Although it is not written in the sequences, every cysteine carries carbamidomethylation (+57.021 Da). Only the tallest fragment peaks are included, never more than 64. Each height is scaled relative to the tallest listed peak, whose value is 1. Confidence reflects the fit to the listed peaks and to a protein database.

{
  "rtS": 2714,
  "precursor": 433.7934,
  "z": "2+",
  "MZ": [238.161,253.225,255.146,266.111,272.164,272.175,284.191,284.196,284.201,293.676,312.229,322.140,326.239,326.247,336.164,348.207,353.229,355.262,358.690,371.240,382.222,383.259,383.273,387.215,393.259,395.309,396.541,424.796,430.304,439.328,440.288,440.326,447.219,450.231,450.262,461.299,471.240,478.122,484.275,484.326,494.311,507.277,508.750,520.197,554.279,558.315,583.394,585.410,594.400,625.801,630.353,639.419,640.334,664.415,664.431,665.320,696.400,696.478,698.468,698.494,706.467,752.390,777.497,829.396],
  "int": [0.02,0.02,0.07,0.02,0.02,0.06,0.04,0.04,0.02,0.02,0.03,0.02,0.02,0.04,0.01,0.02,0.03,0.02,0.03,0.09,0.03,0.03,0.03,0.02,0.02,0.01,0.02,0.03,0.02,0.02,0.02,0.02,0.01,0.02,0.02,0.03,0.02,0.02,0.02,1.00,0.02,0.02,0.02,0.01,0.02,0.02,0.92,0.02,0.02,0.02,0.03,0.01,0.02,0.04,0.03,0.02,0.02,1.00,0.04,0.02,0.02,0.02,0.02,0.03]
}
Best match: GILVLVPR - firm, 99%
Molecular formula: C41H75N11O9
Monoisotopic mass: 865.5749 Da
Precursor mass error: -3.1 ppm
Share of listed intensity explained: 75%
Bond coverage: 5 of 7
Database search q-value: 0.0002
Order not shown by the fragments: G1-I2, P7-R8
Assignments: 484.326 y4, 696.478 y6, 583.394 y5, 371.240 y3, 255.146 y2-NH3, 272.175 y2, 284.196 b3, 326.247 ILV internal, 312.229 VLV internal, 383.259 b4, 353.229 y3-H2O, 424.796 parent-H2O^2, 439.328 ILVL internal

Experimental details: Derived from Chryseobacterium nematophagum. Experimental condition: material: culture supernatant (secreted proteins); time: overnight culture; extract: TCA precipitation. Protease: trypsin. Mass spectrometer: timsTOF HT.